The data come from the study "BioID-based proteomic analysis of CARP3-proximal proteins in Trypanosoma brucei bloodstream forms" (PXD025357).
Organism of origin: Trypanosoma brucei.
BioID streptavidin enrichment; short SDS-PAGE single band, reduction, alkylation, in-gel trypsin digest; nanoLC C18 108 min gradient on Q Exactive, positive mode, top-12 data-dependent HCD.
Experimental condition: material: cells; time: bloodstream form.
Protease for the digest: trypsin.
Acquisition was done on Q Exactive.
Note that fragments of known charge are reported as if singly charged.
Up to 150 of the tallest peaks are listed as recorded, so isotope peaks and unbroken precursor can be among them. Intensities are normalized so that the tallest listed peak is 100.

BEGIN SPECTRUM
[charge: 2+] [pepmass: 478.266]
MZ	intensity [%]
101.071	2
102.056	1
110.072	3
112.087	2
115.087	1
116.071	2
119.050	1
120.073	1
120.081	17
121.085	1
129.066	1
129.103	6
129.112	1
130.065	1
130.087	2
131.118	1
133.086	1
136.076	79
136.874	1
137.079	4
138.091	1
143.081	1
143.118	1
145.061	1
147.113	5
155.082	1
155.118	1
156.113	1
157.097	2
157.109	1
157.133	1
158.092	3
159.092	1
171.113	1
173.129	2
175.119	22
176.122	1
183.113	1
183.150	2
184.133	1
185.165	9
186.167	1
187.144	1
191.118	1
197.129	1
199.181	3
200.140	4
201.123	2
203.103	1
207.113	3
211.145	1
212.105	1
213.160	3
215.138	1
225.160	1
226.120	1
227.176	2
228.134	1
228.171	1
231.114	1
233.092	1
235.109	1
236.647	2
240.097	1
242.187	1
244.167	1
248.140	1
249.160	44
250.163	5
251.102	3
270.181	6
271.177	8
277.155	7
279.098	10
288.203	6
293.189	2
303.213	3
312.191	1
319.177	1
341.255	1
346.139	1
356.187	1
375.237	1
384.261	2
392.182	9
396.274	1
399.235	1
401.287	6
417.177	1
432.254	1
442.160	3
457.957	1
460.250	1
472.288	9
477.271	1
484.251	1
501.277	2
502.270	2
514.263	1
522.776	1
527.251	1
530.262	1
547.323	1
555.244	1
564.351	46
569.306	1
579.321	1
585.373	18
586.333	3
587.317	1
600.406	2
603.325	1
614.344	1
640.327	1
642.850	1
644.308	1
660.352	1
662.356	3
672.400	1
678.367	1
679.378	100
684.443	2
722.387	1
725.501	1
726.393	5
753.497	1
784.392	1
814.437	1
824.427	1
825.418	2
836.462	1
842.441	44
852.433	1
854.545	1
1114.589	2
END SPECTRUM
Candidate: LYDYLLR
Reliability: very high
Alternative assignments: none close
Mods: none; Elemental formula: C46H70N10O12; Intensity explained: 71%; Backbone bonds with an ion: 6 of 6; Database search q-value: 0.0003
Annotation:
ion	m/z
y5	679.38
Imm-Y	136.08
y4	564.35
a2	249.16
y6	842.44
y1	175.12
internal YD	279.10
b3	392.18
y2-NH3	271.18
b2	277.16
y3	401.29
y2	288.20
a2 M+1	250.16
Imm-Y M+1	137.08
y1-NH3	158.09
internal YD-CO	251.10
y5-NH3	662.36
internal LL-CO	199.18
internal YDY	442.16
internal LL	227.18
Imm-R-NH3	112.09
y3-NH3	384.26
y6-NH3	825.42
y1 M+1	176.12
y6-H2O	824.43
y4-NH3	547.32
b4	555.24
a4	527.25
Imm-R	129.11
y1-H2O	157.11